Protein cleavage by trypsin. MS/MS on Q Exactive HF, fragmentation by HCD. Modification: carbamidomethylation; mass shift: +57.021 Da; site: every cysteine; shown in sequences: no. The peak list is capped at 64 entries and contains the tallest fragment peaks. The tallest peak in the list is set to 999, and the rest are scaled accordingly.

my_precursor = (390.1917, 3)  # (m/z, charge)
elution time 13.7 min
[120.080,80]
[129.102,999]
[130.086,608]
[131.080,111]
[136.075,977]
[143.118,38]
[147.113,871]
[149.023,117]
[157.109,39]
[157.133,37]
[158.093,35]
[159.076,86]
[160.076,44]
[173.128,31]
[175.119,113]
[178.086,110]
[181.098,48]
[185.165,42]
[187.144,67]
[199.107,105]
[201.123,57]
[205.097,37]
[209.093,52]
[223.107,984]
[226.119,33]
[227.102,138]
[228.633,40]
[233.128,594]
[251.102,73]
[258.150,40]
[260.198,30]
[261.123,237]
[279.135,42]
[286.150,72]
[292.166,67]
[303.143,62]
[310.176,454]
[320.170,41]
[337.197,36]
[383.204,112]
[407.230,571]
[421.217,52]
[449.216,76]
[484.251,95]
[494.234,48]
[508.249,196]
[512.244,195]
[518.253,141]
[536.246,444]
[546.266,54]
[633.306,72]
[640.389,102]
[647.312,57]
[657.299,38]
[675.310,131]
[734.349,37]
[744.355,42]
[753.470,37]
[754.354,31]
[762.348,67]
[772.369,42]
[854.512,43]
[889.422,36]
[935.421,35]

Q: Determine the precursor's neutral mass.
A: 1167.553 Da = 3 × (m/z − 1.00728).

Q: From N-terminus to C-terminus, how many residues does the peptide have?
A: Number of residues: 9.

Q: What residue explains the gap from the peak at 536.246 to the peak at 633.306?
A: The gap is 97.060, which matches proline (P), residue mass 97.053.

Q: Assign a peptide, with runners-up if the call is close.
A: SYREPEPYK, secure

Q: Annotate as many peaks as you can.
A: 129.102 y1-H2O, 130.086 y1-NH3, 136.075 imm(Y), 147.113 y1, 199.107 int EP-CO, 209.093 int EP-H2O, 223.107 a2, 227.102 int EP, 233.128 int PY-CO, 251.102 b2, 261.123 int PY, 286.150 int RE, 292.166 y2-H2O, 310.176 y2, 320.170 int YR, 383.204 int REP, 407.230 y3, 449.216 int YRE, 508.249 a4, 512.244 int REPE, 518.253 y4-H2O, 536.246 b4, 546.266 int YREP, 633.306 b5, 734.349 a6, 744.355 y6-H2O, 762.348 b6

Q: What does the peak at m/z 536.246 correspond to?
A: The signal at m/z 536.246 corresponds to b4, namely the first 4 residues (SYRE), charge 1+.

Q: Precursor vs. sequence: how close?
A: Computed m/z 390.1926, giving -2.4 ppm error.